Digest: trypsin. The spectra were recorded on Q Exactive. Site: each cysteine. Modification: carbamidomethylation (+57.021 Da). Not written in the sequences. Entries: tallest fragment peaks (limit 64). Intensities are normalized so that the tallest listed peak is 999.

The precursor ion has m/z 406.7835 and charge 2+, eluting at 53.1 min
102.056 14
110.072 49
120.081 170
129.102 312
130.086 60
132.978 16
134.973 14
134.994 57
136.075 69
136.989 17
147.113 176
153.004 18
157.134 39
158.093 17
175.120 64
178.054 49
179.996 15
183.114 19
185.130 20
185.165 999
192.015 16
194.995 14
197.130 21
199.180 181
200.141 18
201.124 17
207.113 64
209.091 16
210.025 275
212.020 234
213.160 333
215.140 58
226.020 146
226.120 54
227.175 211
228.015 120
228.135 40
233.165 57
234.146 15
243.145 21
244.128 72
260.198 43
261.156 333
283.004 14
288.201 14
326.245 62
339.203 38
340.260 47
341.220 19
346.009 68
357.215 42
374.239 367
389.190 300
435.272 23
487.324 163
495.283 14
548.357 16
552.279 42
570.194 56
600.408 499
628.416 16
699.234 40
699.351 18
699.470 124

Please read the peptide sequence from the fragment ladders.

Precursor m/z = 406.7835, charge = 2+, neutral mass = 811.552 Da.

From the C-terminus, the y series, with water plus one proton (19.018) as its origin:
y1 147.113: +128.095 = K
y2 261.156: +114.043 = N
y3 374.239: +113.083 = L/I
y4 487.324: +113.085 = L/I
y5 600.408: +113.084 = L/I
y6 699.470: +99.062 = V
From: last y ion; to: whole peptide (MH+); difference: 113.09 = L/I

Beginning at a proton (1.007), read the b ions from the N-terminus:
b2 213.160: +212.153 = a gap that could be L/I + V
b3 326.245: +113.085 = L/I

Match: LVLILNK, calculated mass 811.553 Da. The masses do not tell L from I, so that choice is not read from the ladders.

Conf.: 0.98
Ions assigned:
  147.113 y1
  261.156 y2
  374.239 y3
  487.324 y4
  600.408 y5
  699.470 y6
  213.160 b2
  326.245 b3
  129.102 y1-H2O
  130.086 y1-NH3
  243.145 y2-H2O
  244.128 y2-NH3
  357.215 y3-NH3
  185.165 a2
  199.180 internal-LI-CO
  200.141 internal-LN-CO
  227.175 internal-LI
  228.135 internal-LN
  340.260 internal-LIL
  341.220 internal-ILN